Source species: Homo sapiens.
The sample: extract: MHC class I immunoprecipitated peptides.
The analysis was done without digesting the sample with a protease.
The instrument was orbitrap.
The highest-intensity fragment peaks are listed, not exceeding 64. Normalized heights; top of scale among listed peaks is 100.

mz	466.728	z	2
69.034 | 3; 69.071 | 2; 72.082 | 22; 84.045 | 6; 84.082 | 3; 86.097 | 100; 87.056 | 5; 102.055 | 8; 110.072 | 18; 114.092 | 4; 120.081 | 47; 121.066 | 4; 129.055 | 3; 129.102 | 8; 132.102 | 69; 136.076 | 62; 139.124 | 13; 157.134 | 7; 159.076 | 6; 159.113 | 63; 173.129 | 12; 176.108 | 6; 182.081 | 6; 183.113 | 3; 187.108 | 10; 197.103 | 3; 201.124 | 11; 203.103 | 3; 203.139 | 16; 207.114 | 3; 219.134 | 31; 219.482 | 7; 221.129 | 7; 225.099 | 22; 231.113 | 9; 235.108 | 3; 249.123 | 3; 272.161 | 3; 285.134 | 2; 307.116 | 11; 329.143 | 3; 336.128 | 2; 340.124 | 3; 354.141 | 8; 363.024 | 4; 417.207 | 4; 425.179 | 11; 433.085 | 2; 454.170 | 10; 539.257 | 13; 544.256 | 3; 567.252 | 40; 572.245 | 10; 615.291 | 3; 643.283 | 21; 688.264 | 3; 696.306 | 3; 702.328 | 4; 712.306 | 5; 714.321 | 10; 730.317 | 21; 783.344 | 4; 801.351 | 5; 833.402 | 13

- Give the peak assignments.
  132.102: y1
219.134: y2
225.099: b2
354.141: b3
425.179: b4
572.245: b5
643.283: b6
714.321: b7
801.351: b8
114.092: y1-H2O
201.124: y2-H2O
272.161: y3-H2O
336.128: b3-H2O
696.306: b7-H2O
783.344: b8-H2O
197.103: a2
615.291: a6
159.076: internal AS
84.045: immonium E-H2O
86.097: immonium L/I
102.055: immonium E
110.072: immonium H
120.081: immonium F

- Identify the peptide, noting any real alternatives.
  SHEAFAASL (0.99)

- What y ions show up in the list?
  y1 and y2.

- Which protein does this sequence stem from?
  Dual serine/threonine and tyrosine protein kinase (DSTYK, Q6XUX3), residues 596 to 604.

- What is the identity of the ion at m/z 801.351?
  m/z 801.351 is b8: the first 8 residues (SHEAFAAS), charge 1+.

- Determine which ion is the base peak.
  The ion at m/z 86.097 is immonium L/I, corresponding to the immonium ion of leucine or isoleucine.